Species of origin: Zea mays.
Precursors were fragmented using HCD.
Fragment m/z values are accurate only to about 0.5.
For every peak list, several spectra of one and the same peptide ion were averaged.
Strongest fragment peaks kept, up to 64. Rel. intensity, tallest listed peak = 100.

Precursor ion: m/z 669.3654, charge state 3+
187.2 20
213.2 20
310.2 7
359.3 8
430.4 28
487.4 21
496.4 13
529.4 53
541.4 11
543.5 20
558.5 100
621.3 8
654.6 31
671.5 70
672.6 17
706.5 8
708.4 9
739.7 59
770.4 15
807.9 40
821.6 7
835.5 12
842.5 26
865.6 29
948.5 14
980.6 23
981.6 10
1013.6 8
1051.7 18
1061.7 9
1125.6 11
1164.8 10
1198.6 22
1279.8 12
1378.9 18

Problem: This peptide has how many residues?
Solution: The peptide has 18 residues.

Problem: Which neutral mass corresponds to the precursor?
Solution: Result 2005.074 Da; calc: (m/z − 1.00728) × 3.

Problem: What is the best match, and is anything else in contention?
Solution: DYIHVVDLADGHIAALRK (0.99)

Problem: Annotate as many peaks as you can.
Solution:
mz,ion
487.4,y4
529.4,b4
541.4,y5-NH3
558.5,y5
654.6,y6-NH3
671.5,y6
672.6,y6 M+1
739.7,y14²⁺
807.9,y15²⁺
842.5,b7
865.6,y8
980.6,y9
981.6,y9 M+1
1051.7,y10
1164.8,y11
1198.6,b11
1279.8,y12
1378.9,y13